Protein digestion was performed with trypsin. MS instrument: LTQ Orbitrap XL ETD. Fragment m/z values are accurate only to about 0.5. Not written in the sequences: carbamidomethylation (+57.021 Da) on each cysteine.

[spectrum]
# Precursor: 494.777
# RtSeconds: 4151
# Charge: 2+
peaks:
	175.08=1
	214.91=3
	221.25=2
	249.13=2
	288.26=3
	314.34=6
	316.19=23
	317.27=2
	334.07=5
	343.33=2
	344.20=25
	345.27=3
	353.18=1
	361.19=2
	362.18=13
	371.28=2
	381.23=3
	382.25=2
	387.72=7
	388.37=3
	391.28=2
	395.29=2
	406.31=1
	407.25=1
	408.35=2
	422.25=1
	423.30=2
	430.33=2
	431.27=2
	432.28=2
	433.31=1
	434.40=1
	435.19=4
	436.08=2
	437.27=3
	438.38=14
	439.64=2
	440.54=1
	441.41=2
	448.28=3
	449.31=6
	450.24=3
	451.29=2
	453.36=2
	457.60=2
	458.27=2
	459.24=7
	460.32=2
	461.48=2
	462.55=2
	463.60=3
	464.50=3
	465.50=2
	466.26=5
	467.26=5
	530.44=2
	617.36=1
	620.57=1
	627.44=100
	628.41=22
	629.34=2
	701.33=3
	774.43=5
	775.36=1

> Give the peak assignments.
288.26 y2 +LR, 627.44 y5 +PEL, 314.34 y5++, 774.43 y6 +F, 387.72 y6++, 438.38 y7++ +T, 362.18 b3 +(+42.01)-ATF, 459.24 b4 +P, 701.33 b6 +EL, 344.20 b3-H2O, 460.32 b4 M+1, 628.41 y5 M+1, 775.36 y6 M+1

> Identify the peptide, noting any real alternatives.
(+42.01)-ATFPELLR
Estimated confidence: confident
Close rivals: none

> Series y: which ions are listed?
y2, y5, y6 and y7.

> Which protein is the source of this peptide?
Prostaglandin F2alpha synthase (TCDM_00059, V5BT91), residues 2 to 9.